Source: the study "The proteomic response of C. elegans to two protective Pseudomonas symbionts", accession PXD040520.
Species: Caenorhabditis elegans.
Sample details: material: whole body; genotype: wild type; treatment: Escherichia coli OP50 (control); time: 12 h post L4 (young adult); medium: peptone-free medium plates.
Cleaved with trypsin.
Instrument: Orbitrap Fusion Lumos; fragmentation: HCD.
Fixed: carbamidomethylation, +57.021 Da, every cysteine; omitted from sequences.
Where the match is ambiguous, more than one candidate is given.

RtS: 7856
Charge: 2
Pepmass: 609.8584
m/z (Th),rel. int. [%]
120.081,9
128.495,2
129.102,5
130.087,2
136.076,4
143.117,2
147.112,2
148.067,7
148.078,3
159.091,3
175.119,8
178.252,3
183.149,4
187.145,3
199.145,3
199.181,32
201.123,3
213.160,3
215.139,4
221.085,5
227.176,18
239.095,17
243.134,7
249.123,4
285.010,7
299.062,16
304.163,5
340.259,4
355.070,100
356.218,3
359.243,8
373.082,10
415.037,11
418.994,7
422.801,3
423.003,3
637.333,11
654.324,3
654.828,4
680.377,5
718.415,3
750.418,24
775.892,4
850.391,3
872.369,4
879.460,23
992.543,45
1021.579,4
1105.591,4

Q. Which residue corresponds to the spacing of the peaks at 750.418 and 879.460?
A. Delta = 129.042; match: glutamate (E) (residue mass 129.043).

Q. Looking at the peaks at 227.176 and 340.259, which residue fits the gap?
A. They sit 113.083 apart, and that matches leucine or isoleucine (L/I) (residue mass 113.084).

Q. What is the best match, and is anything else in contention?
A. IILEIYDAIR
Est. probability: 99%

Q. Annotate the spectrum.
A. 175.119 -> y1 | 359.243 -> y3 | 637.333 -> y5 | 750.418 -> y6 | 879.460 -> y7 | 992.543 -> y8 | 227.176 -> b2 | 340.259 -> b3 | 199.181 -> a2 | 356.218 -> int ILE | 136.076 -> imm(Y)

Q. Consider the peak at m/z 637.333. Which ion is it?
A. m/z 637.333 = y5; the last 5 residues (YDAIR), charge 1+.